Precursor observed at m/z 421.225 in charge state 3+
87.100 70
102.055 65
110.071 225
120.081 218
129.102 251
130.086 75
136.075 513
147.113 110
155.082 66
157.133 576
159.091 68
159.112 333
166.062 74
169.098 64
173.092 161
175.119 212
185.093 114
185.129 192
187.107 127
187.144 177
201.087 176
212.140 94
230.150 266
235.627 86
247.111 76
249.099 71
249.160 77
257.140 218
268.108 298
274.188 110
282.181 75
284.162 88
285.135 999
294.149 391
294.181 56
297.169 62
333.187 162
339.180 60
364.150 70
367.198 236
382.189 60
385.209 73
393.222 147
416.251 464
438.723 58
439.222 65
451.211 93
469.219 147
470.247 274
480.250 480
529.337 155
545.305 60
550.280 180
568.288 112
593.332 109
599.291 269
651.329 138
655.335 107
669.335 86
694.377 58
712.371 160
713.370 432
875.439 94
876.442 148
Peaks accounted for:
147.113 → y1
294.149 → y2
393.222 → y3
480.250 → y4
593.332 → y5
297.169 → y5++
694.377 → y6
285.135 → b2
382.189 → b3
469.219 → b4
568.288 → b5
669.335 → b6
129.102 → y1-H2O
130.086 → y1-NH3
230.150 → y2-CH4SO
416.251 → y4-CH4SO
529.337 → y5-CH4SO
339.180 → y6-NH3++
451.211 → b4-H2O
550.280 → b5-H2O
651.329 → b6-H2O
257.140 → a2
284.162 → internal PSV
110.071 → imm H
120.081 → imm F
Candidate sequences:
#1 FHPSVTLSVM[Oxidation]K (prob. 0.99)
Modifications: oxidation on M10; Intensity explained: 46%; Protein match: glutamate dehydrogenase (NADP(+)) (TGME49_293180, A0A125YZM4); Order not fixed by the main ion series: F1-H2
Likely interfering peptide: ALAEYLEHASR, charge 3, m/z 420.55; its peaks: y1 175.119, b2 185.129, y3 333.187, b4 385.209, y4 470.247, y5 599.291, y6 712.371, y7 875.439

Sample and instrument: Sampled organism(s): Toxoplasma gondii ME49. Conditions of this sample: strain: ME49; extract: in-gel tryptic digest. Proteolytic enzyme: trypsin. Acquisition instrument: Orbitrap Eclipse.